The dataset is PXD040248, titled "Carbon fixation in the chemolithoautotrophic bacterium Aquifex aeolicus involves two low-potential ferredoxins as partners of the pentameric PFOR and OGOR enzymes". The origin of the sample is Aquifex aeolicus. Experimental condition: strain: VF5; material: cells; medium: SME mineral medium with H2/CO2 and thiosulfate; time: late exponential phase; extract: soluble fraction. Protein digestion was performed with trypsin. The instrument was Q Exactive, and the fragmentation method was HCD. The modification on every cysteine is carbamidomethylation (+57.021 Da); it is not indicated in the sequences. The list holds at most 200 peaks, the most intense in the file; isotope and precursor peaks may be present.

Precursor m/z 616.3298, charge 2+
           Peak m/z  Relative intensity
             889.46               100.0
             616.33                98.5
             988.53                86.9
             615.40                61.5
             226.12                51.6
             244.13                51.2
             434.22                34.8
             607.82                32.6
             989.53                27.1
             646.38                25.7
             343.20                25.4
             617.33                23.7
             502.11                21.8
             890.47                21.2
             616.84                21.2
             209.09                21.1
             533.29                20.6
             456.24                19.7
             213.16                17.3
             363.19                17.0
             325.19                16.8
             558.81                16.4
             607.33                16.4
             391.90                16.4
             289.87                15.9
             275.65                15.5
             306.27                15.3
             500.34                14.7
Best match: DKVNEIVASEK - 99%
Mods: none; Explained intensity: 73%; Backbone bonds with an ion: 7 of 10; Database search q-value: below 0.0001; Organism: Aquifex aeolicus; Observed mass: 1230.645 Da; Residues whose order the peaks leave open: N4-E5, S9-K11
Fragment assignments: 213.16 internal-IV, 226.12 b2-H2O, 244.13 b2, 325.19 b3-H2O, 343.20 b3, 363.19 y3, 434.22 y4, 456.24 internal-VNEI, 533.29 y5, 558.81 y10++, 607.33 p-H2O++, 607.82 p-NH3++, 616.33 p++, 646.38 y6, 889.46 y8, 988.53 y9, 989.53 y9 iso1